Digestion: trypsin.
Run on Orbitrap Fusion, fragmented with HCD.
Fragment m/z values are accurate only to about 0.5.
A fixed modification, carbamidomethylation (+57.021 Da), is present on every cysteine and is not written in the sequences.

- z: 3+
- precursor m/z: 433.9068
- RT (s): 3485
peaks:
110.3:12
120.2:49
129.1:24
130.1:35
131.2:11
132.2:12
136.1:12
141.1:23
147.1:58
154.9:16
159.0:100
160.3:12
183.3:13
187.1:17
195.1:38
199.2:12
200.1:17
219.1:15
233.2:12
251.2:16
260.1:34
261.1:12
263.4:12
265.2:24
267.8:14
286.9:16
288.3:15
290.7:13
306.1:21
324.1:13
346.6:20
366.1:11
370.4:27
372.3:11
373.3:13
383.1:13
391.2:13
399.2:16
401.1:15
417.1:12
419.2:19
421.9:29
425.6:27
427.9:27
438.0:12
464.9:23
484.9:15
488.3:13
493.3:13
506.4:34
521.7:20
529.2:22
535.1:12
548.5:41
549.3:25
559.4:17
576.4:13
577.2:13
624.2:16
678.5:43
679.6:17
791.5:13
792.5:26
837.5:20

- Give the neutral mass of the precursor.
  1298.699 Da. Working: subtract the proton mass 1.00728 from the m/z, then multiply by 3.

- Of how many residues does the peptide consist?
  It has 12 residues.

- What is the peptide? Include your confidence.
  1. DAQGHLSAFLLK (secure, 99%)

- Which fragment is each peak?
  120.2 imm F; 147.1 y1; 159.0 a2; 260.1 y2; 373.3 y3; 464.9 y8^2; 493.3 y9^2; 548.5 y10-18^2; 577.2 b11^2; 678.5 y6; 679.6 y6 13C; 791.5 y7

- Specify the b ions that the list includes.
  b11.

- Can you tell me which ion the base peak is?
  m/z 159.0, ion a2, the first 2 residues (DA), charge 1+, minus CO.

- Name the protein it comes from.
  Putative aliphatic sulfonates-binding protein (TK0001_2368, A0A2N9AP82), residues 439 to 450 (not unique: other genes encoding it, 2).

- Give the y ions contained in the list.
  y1, y2, y3, y6, y7, y8 and y9.